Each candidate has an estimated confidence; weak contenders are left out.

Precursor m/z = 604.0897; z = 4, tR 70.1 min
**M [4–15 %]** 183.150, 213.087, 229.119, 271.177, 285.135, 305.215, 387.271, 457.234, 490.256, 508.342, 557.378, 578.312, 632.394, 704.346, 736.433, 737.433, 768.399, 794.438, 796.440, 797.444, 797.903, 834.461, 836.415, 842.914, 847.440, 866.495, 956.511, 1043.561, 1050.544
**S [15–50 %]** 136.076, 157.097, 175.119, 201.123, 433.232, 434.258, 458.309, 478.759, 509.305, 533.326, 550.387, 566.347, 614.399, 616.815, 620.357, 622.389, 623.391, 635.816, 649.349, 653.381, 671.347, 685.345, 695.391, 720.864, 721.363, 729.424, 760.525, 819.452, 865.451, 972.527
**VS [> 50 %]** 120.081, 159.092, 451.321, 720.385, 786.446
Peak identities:
y1 +K[TMTpro] 451.321
y2 +V 550.387
y4 +PL 760.525
b1 +[TMTpro]-E 434.258
b9++ 635.816
b10++ +H 704.346
F immonium 120.081
intact tag 305.215
Likeliest peptide: [TMTpro]-EHSPSDLEAHFVPLVK[TMTpro]
Assignment confidence: 0.90
Mods: a TMTpro tag on the N-terminus and a TMTpro tag on K16
Molecular formula: C98[13C]14H175N23[15N]4O31
Matched intensity: 19%
Backbone bonds with an ion: 6 of 15
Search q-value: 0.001
From protein: Serine/threonine-protein phosphatase 2A 65 kDa regulatory subunit A alpha isoform (Ppp2r1a, Q76MZ3)
Protein positions: 118-133
Neutral mass: 2412.330 Da
Cleavage: one end was not made by the enzyme
Order taken from the database: H2-A9, F11-V12, P13-L14

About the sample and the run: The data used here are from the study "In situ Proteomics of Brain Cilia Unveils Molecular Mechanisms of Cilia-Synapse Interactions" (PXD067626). Sample origin: Mus musculus. Conditions of this sample: extract: streptavidin-enriched biotinylated proteins; fraction: fraction 6. Protease for the digest: trypsin. Method used for fragmentation: HCD.